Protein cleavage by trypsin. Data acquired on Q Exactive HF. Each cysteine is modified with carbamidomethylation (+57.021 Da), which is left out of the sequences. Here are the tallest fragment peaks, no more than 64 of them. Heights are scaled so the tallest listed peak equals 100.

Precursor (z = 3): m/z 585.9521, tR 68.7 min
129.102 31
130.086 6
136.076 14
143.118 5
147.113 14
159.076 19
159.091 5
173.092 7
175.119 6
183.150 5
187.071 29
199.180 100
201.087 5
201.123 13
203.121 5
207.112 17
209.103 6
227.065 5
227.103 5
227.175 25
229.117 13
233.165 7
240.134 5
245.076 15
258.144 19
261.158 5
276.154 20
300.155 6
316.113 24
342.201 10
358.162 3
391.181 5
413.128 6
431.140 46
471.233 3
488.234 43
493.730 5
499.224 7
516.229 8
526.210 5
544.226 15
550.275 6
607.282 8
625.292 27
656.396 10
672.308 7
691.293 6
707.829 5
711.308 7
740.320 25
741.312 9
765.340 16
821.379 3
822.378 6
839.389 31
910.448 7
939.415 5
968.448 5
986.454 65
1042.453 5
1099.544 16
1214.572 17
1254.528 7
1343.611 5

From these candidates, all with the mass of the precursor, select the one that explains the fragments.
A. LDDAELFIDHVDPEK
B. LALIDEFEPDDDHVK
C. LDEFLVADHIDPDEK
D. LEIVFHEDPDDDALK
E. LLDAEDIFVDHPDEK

E, i.e. LLDAEDIFVDHPDEK. Matching the b and y ions to the spectrum gives 8 for A, 1 for B, 7 for C, 1 for D and 18 for E.

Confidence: secure
Ions assigned:
147.11: y1 +K
276.15: y2 +E
391.18: y3 +D
488.23: y4 +P
625.29: y5 +H
740.32: y6 +D
839.39: y7 +V
986.45: y8 +F
493.73: y8++
1099.54: y9 +I
550.28: y9++
1214.57: y10 +D
1343.61: y11 +E
672.31: y11++
707.83: y12++ +A
765.34: y13++ +D
227.18: b2 +LL
342.20: b3 +D
129.10: y1-H2O
130.09: y1-NH3
258.14: y2-H2O
607.28: y5-H2O
821.38: y7-H2O
968.45: y8-H2O
199.18: a2
159.08: internal DA-CO
173.09: internal AE-CO
187.07: internal DA
201.09: internal AE
201.12: internal LD-CO
227.07: internal ED-H2O
229.12: internal LD
233.17: internal IF-CO
245.08: internal ED
261.16: internal IF
300.16: internal LDA
316.11: internal DAE
358.16: internal EDI
431.14: internal DAED